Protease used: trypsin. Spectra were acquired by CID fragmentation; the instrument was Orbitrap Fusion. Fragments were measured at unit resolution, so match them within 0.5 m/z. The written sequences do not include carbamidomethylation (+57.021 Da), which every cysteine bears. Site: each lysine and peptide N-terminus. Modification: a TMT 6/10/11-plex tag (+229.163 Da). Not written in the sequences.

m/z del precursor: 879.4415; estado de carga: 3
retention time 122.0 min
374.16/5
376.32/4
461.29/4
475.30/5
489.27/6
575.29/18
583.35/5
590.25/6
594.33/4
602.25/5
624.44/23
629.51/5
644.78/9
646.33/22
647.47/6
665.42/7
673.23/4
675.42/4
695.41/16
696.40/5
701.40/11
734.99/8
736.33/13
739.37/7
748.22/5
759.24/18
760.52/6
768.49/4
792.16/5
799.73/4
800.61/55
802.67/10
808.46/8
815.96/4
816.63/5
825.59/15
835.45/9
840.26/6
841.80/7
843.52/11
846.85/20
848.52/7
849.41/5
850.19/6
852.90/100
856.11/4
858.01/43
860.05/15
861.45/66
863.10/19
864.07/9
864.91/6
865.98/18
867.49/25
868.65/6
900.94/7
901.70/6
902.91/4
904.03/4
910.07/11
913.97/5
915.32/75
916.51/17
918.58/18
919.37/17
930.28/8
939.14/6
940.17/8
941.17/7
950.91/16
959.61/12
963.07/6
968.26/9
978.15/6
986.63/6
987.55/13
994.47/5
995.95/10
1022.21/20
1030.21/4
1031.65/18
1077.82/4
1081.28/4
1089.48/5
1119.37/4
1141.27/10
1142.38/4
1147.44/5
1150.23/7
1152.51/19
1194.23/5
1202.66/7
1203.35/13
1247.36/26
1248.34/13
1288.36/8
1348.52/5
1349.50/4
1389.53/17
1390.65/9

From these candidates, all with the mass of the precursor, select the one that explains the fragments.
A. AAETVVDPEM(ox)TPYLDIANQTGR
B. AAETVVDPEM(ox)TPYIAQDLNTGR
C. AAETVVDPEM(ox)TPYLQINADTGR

A (AAETVVDPEM(ox)TPYLDIANQTGR). Matches among the b and y ions: 20 for A, 17 for B and 17 for C.

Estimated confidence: firm, 99%
Assigned peaks:
mz,ion
575.29,y5
602.25,b4
624.44,y11 2+
646.33,y6
647.47,y6 iso1
695.41,b11 2+
701.40,b5
734.99,b12-H2O 2+
748.22,y13 2+
759.24,y7
800.61,b6
825.59,b13 2+
852.90,y15-NH3 2+ or y15-H2O 2+
861.45,y15 2+
915.32,b7
916.51,b7 iso1
930.28,b15-H2O 2+
968.26,y17 2+
994.47,b8-H2O
995.95,b16 2+
1031.65,b17 2+
1152.51,b19 2+
1203.35,b20 2+
1247.36,y11
1248.34,y11 iso1
1288.36,b10
1348.52,y12
1349.50,y12 iso1
1389.53,b11
1390.65,b11 iso1